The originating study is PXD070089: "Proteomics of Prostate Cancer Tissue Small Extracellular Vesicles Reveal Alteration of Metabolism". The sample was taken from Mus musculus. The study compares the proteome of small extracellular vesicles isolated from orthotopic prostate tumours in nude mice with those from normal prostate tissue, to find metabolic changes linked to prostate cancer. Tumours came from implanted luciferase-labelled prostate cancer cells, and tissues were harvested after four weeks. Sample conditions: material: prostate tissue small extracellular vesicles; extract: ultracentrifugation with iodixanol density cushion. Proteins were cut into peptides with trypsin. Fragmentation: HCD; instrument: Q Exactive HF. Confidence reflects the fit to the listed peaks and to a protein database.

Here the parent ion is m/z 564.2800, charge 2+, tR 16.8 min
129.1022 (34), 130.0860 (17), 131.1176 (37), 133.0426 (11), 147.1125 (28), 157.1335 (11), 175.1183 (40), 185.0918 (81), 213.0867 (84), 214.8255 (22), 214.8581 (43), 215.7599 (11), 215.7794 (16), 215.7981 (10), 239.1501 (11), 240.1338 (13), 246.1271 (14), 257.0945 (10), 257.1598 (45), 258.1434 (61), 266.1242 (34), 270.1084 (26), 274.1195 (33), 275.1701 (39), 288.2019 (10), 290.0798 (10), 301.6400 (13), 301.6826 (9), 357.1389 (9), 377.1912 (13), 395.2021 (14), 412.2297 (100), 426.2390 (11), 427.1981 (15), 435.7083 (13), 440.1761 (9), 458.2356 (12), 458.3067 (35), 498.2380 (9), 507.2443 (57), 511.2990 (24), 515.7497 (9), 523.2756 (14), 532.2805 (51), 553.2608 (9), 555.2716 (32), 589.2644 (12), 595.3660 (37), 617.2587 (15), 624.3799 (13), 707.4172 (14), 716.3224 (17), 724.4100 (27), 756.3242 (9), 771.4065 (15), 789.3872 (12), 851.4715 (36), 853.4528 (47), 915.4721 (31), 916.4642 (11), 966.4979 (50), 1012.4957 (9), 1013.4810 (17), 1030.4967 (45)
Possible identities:
- PDGSM(ox)LVHQK, probability 0.99
Formula: C47H78N14O16S
Error: +1.2 ppm
Share of listed intensity explained: 67%
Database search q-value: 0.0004
Specificity: one end was not made by the enzyme
Residues whose order the peaks leave open: none
Peaks accounted for:
129.1022 34 y1-H2O
130.0860 17 y1-NH3
131.1176 37 ?
133.0426 11 ?
147.1125 28 y1
157.1335 11 ?
175.1183 40 ?
185.0918 81 a2
213.0867 84 b2
214.8255 22 ?
214.8581 43 ?
215.7599 11 ?
215.7794 16 ?
215.7981 10 ?
239.1501 11 ?
240.1338 13 ?
246.1271 14 ?
257.0945 10 ?
257.1598 45 y2-H2O
258.1434 61 y2-NH3
266.1242 34 internal-HQ
270.1084 26 b3
274.1195 33 ?
275.1701 39 y2
288.2019 10 ?
290.0798 10 ?
301.6400 13 ?
301.6826 9 ?
357.1389 9 b4
377.1912 13 ?
395.2021 14 y3-NH3
412.2297 100 y3
426.2390 11 y8-CH4SO^2
427.1981 15 b8^2
435.7083 13 ?
440.1761 9 b5-CH4SO
458.2356 12 y8^2
458.3067 35 ?
498.2380 9 ?
507.2443 57 y9-NH3^2
511.2990 24 y4
515.7497 9 y9^2
523.2756 14 ?
532.2805 51 p-CH4SO^2
553.2608 9 b6-CH4SO
555.2716 32 p-H2O^2
589.2644 12 a6
595.3660 37 ?
617.2587 15 b6
624.3799 13 y5
707.4172 14 y6-CH4SO
716.3224 17 b7
724.4100 27 ?
756.3242 9 ?
771.4065 15 y6
789.3872 12 b8-CH4SO
851.4715 36 y8-CH4SO
853.4528 47 ?
915.4721 31 y8
916.4642 11 ?
966.4979 50 y9-CH4SO
1012.4957 9 y9-H2O
1013.4810 17 y9-NH3
1030.4967 45 y9